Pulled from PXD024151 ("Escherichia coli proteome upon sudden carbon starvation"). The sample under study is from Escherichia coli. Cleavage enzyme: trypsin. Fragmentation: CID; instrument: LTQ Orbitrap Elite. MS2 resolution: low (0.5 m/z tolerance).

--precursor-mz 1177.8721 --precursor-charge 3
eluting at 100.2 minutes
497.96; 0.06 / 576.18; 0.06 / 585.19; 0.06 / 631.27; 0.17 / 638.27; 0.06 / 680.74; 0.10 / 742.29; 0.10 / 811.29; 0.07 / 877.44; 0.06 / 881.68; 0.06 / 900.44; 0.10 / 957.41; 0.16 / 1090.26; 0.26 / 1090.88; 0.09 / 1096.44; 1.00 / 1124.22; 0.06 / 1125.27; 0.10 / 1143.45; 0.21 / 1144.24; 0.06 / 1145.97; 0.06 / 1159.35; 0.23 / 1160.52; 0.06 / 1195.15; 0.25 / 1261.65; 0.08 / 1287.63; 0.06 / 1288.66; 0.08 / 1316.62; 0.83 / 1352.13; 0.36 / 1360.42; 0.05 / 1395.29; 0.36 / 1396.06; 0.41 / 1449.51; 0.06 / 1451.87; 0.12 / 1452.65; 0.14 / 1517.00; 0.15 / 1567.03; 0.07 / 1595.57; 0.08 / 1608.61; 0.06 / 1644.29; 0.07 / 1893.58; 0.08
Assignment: DEPGTEISAGWGSNSYQNYDVSTQQQLGDKTR (probable)
Mass error: +3.5 ppm
Bond coverage: 14 of 31
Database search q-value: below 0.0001
From protein: Vitamin B12 transporter BtuB (btuB, Q8X714)
Marked peaks:
576.18,y5
631.27,y11++
680.74,y12++
742.29,b7
811.29,b8-H2O
900.44,b9
957.41,b10
1090.88,y30-H2O+++ or y30-NH3+++
1096.44,y30+++
1143.45,b11
1195.15,y21++
1261.65,y11
1287.63,b13
1316.62,y23++
1352.13,y24++
1396.06,y25++
1452.65,y26++
1517.00,y27++
1567.03,y28++
1595.57,y29++
1644.29,y30++